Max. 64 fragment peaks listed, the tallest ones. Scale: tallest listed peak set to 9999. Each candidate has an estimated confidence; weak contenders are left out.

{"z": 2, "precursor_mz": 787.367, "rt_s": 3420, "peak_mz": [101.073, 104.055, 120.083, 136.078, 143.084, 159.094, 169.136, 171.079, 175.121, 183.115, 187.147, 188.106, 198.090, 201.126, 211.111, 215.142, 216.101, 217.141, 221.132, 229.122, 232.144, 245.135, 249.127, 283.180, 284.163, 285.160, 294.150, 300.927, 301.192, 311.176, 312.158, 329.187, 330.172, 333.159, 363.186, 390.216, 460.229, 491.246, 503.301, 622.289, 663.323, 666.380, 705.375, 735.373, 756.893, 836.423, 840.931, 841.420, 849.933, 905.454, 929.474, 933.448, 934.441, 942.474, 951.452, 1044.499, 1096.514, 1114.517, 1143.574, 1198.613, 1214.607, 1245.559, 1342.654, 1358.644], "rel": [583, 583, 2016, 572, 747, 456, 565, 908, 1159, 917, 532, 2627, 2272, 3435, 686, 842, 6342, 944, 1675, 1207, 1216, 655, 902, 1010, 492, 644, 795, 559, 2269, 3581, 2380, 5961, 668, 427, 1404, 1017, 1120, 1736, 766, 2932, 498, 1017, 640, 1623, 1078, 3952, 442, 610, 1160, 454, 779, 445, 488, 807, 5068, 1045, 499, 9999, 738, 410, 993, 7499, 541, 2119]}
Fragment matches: [(175.12, "y1+"), (232.14, "y2+"), (363.19, "y3+"), (491.25, "y4+"), (622.29, "y5+"), (735.37, "y6+"), (836.42, "y7+"), (951.45, "y8+"), (1114.52, "y9+"), (1245.56, "y10+"), (1358.64, "y11+"), (216.10, "b2+"), (329.19, "b3+"), (460.23, "b4+"), (933.45, "y8-H2O+"), (1096.51, "y9-H2O+"), (198.09, "b2-H2O+"), (311.18, "b3-H2O+"), (312.16, "b3-NH3+"), (934.44, "b8-H2O+"), (188.11, "a2+"), (301.19, "a3+"), (187.15, "int. TL-CO"), (215.14, "int. TL"), (217.14, "int. LM-CO"), (245.14, "int. LM"), (330.17, "int. DTL"), (101.07, "immonium Q"), (104.06, "immonium M"), (136.08, "immonium Y")]
Candidate: NTLMYDTLMQMGR, 0.90
Formula: C65H108N18O21S3 | Explained intensity: 70% | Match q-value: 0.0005 | Source protein: Z1 domain-containing protein (MX635_10170, A0AAW8RBB1) | Location: 544-556 | Residues whose order the peaks leave open: N1-T2

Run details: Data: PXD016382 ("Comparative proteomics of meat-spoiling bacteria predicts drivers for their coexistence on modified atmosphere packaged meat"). Sample details: material: bacterial cells; medium: meat simulation medium; time: exponential growth phase. Protease: trypsin. Peptides were fragmented with HCD and the spectra were recorded on Q Exactive HF-X.